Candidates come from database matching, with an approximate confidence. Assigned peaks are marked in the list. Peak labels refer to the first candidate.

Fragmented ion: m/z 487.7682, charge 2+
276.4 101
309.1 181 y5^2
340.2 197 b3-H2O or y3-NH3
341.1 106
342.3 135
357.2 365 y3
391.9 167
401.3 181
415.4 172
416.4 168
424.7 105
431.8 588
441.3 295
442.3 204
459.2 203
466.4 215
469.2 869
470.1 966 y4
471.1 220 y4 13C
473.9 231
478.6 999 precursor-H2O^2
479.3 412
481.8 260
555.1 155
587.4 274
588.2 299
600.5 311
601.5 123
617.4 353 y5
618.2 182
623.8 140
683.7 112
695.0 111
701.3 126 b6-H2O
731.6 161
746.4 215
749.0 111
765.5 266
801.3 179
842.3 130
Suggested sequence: EDLFITTK[Label:13C(6)15N(2)] - uncertain
Precursor neutral mass: 973.522 Da

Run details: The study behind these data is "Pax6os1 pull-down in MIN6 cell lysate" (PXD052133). The sample analysed here came from Mus musculus. Streptavidin-aptamer tagged RNA bait on streptavidin beads, incubated with SILAC MIN6 lysate (heavy: Pax6os1; light: Slc16a1 3' UTR control), biotin elution; Orbitrap Fusion LC-MS/MS. The sample: strain: MIN6; material: cell lysate; treatment: RNA pull-down; bait: Pax6os1 (heavy) mixed with Slc16a1 3' UTR control (light). Enzyme: trypsin. Acquisition: CID on Orbitrap Fusion. The fragment scans are low resolution (about ±0.5 m/z).